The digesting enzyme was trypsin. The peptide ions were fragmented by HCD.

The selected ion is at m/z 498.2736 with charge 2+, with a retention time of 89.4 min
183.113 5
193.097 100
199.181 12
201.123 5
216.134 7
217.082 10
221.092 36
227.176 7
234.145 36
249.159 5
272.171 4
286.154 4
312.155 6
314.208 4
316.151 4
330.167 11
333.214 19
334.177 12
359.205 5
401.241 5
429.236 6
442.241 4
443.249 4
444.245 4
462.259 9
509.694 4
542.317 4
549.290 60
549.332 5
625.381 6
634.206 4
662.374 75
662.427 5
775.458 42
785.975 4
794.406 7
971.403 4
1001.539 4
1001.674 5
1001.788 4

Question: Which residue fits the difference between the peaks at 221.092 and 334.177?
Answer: The interval measures 113.085 and matches leucine or isoleucine (L/I), residue mass 113.084.

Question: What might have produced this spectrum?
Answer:
1) GYILSEVSK (very high, 99%)

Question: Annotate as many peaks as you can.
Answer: 183.113 internal LS-H2O; 193.097 a2; 199.181 internal IL-CO; 201.123 internal LS; 216.134 y2-H2O; 217.082 internal SE; 221.092 b2; 227.176 internal IL; 234.145 y2; 312.155 internal LSE-H2O; 314.208 internal ILS; 316.151 internal SEV; 330.167 internal LSE; 333.214 y3; 334.177 b3; 429.236 internal LSEV; 443.249 internal ILSE; 444.245 y4-H2O; 462.259 y4; 549.290 y5; 662.374 y6; 775.458 y7

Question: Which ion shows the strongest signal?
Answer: What appears at m/z 193.097 is a2, namely the first 2 residues (GY), charge 1+, minus CO.

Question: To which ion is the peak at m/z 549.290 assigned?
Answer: m/z 549.290 represents y5, namely the last 5 residues (SEVSK), charge 1+.

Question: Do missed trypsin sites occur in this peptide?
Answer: No missed sites.